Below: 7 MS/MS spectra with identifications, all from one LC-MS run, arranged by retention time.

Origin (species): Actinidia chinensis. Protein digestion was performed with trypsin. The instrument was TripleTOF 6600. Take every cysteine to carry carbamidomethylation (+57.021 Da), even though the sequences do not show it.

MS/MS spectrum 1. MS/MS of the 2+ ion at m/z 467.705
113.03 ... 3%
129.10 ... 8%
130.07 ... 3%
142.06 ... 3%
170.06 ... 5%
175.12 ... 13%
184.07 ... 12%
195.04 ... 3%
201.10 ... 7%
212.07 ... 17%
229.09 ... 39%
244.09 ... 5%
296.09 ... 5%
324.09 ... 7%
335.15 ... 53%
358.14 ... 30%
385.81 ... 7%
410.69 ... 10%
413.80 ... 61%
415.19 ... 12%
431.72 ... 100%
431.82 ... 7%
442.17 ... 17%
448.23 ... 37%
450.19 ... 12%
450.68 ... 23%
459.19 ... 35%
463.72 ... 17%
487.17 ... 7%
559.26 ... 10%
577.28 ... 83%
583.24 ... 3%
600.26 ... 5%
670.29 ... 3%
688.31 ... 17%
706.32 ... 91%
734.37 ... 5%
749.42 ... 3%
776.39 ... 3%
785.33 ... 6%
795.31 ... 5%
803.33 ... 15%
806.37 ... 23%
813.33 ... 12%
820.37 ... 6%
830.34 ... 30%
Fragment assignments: 175.12 is y1, 201.10 is a2, 212.07 is b2-17, 229.09 is b2, 244.09 is int NE, 335.15 is y2, 358.14 is b3, 410.69 is y6^2, 448.23 is y3, 459.19 is p-17^2, 487.17 is b4, 559.26 is y4-18, 577.28 is y4, 583.24 is b5-17, 600.26 is b5, 688.31 is y5-18, 706.32 is y5, 803.33 is y6-17, 820.37 is y6
Candidates, best first:
1. NNEELCR	99%
From protein: BEACH domain-containing protein (CEY00_Acc14608, A0A2R6QSA9)
Position in protein: 756-762

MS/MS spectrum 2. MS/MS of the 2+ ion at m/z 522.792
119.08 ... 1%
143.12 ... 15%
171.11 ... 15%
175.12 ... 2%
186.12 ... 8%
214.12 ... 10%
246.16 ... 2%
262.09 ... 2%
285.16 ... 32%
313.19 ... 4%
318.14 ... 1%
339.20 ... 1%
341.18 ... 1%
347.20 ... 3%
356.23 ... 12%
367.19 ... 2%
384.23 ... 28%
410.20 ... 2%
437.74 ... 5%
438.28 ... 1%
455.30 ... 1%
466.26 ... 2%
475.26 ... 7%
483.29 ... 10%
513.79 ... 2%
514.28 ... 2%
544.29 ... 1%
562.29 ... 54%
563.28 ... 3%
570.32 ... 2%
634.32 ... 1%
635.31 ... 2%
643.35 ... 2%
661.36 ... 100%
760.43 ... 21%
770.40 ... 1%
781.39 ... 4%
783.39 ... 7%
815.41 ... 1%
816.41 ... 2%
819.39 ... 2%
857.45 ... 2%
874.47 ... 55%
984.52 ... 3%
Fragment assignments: 143.12 is a2, 171.11 is b2, 175.12 is y1, 186.12 is int VN-28, 214.12 is int VN, 246.16 is y2, 285.16 is b3, 313.19 is int VNV, 347.20 is y3, 356.23 is a4, 367.19 is b4-17, 384.23 is b4, 437.74 is y8^2, 455.30 is a5, 466.26 is b5-17, 475.26 is y4, 483.29 is b5, 513.79 is p-18^2, 514.28 is p-17^2, 544.29 is y5-18, 562.29 is y5, 570.32 is b6, 643.35 is y6-18, 661.36 is y6, 760.43 is y7, 857.45 is y8-17, 874.47 is y8
Candidates, best first:
1. AVNVVSQTAR	99%
From protein: Sucrose-phosphate synthase (CEY00_Acc06472, A0A2R6RG28)
Position in protein: 803-812

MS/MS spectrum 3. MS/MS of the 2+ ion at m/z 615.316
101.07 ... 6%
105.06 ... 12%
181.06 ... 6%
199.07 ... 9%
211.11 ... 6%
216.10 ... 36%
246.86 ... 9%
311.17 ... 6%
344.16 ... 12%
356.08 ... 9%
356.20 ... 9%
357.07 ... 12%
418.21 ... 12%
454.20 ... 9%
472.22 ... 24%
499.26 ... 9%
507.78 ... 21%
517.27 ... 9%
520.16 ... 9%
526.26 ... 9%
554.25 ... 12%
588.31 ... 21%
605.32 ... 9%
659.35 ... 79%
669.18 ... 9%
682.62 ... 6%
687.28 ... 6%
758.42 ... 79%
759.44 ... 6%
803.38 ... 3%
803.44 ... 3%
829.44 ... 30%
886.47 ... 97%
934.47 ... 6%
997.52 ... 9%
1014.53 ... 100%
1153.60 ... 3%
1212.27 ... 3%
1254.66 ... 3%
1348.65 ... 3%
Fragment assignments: 101.07 is imm Q, 199.07 is b2-17, 216.10 is b2, 344.16 is b3, 356.20 is int QGAV, 418.21 is y3, 454.20 is b5-18, 472.22 is b5, 499.26 is y4-18, 507.78 is y10^2, 517.27 is y4, 554.25 is b6-17, 588.31 is y5, 659.35 is y6, 758.42 is y7, 829.44 is y8, 886.47 is y9, 997.52 is y10-17, 1014.53 is y10
Candidates, best first:
1. SQQGAVAAVENR	99%
From protein: GMP synthase [glutamine-hydrolyzing] (CEY00_Acc15675, A0A2R6QNA6)
Position in protein: 159-170

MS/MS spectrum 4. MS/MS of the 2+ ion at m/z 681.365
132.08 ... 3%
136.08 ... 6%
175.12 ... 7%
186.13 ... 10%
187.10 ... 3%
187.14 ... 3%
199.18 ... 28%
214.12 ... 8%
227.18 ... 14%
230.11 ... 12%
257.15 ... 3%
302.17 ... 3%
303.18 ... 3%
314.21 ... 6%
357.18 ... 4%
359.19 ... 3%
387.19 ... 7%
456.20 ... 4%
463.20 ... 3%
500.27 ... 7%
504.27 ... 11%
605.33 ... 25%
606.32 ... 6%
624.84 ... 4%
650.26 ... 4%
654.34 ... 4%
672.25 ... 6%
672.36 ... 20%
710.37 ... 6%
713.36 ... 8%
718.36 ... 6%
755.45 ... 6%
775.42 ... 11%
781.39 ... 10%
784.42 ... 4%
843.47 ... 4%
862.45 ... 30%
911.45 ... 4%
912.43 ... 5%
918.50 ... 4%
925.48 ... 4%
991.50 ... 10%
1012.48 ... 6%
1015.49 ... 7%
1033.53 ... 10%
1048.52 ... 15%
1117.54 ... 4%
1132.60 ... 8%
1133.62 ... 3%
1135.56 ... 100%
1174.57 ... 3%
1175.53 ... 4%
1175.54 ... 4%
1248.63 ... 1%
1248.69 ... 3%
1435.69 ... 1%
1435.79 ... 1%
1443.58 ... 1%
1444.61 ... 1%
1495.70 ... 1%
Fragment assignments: 175.12 is y1, 199.18 is a2, 227.18 is b2, 314.21 is b3, 500.27 is b5, 504.27 is y4, 605.33 is y5, 624.84 is y12^2, 672.36 is p-18^2, 775.42 is y7, 862.45 is y8, 991.50 is y9, 1048.52 is y10, 1117.54 is y11-18, 1135.56 is y11, 1248.63 is y12
Candidates, best first:
1. LLSGESGITTIDR	99%
From protein: beta-ketoacyl-[acyl-carrier-protein] synthase I (CEY00_Acc06481, A0A2R6RG49)
Position in protein: 72-84

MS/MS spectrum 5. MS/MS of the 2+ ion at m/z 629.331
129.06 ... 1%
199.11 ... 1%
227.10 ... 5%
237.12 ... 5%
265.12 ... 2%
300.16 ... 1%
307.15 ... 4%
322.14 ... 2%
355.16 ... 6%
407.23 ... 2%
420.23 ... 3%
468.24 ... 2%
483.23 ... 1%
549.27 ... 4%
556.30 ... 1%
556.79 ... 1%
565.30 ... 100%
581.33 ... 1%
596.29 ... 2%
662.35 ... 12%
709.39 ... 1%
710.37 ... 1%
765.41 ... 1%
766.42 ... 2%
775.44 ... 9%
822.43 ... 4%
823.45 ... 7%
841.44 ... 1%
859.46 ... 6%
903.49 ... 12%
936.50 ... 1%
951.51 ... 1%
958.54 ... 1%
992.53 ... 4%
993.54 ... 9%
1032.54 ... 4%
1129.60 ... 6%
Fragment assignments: 129.06 is b2, 199.11 is int PE-28, 227.10 is int PE, 307.15 is y2, 355.16 is b4, 420.23 is y3, 468.24 is int PEQI, 483.23 is b5, 549.27 is y4, 556.30 is y9-18^2, 556.79 is y9-17^2, 565.30 is y9^2, 581.33 is int PEQII, 596.29 is b6, 662.35 is y5, 709.39 is b7, 710.37 is int PEQIIE, 775.44 is y6, 903.49 is y7, 951.51 is b9, 1032.54 is y8, 1129.60 is y9
Candidates, best first:
1. GAPEQIIELCK	99%
From protein: Plasma membrane ATPase (CEY00_Acc26895, A0A2R6PVR0)
Position in protein: 360-370

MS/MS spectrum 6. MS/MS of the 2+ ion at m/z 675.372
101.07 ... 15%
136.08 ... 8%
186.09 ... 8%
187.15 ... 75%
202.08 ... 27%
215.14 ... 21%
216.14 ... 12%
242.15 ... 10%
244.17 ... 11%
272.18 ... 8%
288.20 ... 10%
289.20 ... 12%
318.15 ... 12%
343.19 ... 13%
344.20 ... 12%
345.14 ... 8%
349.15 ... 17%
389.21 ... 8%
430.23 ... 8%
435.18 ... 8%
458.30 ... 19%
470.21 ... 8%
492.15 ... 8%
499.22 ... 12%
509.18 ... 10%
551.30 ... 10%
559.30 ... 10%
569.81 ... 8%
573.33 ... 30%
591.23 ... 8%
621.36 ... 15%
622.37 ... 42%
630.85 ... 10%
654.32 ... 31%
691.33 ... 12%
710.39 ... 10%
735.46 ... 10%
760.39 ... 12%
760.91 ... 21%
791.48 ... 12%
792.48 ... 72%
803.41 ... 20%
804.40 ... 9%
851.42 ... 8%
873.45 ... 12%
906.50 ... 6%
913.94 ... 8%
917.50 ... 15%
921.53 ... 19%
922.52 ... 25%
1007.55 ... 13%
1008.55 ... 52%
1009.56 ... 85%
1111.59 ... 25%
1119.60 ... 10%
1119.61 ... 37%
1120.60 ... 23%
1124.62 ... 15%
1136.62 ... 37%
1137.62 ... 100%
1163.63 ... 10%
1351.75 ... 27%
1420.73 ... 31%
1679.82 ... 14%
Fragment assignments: 101.07 is imm Q, 187.15 is a2, 215.14 is b2, 288.20 is y2, 343.19 is b3, 430.23 is b4, 458.30 is y4, 559.30 is y10-18^2, 621.36 is y5, 791.48 is y7, 1007.55 is y9
Candidates, best first:
1. TIQSEGLYAVLR	99%
From protein: Beta-galactosidase (CEY00_Acc12936, A0A2R6QUL1)
Position in protein: 100-111

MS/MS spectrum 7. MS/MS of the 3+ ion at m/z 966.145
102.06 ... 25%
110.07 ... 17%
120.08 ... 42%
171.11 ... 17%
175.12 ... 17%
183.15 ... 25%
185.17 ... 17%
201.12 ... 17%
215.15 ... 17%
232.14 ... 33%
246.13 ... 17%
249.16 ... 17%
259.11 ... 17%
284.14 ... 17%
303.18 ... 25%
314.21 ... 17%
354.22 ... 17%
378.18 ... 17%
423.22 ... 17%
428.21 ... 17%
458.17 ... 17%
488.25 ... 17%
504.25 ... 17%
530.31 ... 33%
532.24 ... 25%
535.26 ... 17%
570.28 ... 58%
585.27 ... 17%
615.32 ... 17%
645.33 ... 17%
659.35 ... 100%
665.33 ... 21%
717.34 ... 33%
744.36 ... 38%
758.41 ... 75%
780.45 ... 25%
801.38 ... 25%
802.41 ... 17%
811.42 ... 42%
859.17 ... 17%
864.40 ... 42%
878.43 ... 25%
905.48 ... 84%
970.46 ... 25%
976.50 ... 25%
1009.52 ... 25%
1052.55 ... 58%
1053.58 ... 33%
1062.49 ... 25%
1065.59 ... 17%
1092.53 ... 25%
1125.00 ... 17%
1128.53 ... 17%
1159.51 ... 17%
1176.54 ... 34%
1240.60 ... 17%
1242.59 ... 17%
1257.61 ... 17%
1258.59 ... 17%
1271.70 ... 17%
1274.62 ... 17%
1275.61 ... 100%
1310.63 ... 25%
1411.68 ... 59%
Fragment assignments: 102.06 is a1, 120.08 is imm F, 171.11 is int IG, 175.12 is y1, 232.14 is y2, 303.18 is y3, 428.21 is int QEIG, 530.31 is y5, 570.28 is int PITEE, 659.35 is y6, 744.36 is b6, 758.41 is y7, 801.38 is b7, 802.41 is y14-18^2, 811.42 is y14^2, 905.48 is y8, 1052.55 is y9, 1062.49 is b9, 1159.51 is b11-17, 1176.54 is b11, 1257.61 is b12-18, 1258.59 is b12-17, 1275.61 is b12, 1310.63 is y11, 1411.68 is y12
Candidates, best first:
1. EMLQEIGFNGGVPITEEFFVENIAGR	99%
From protein: Haloacid dehalogenase-like hydrolase domain-containing protein (CEY00_Acc28129, A0A2R6PMF7)
Position in protein: 46-71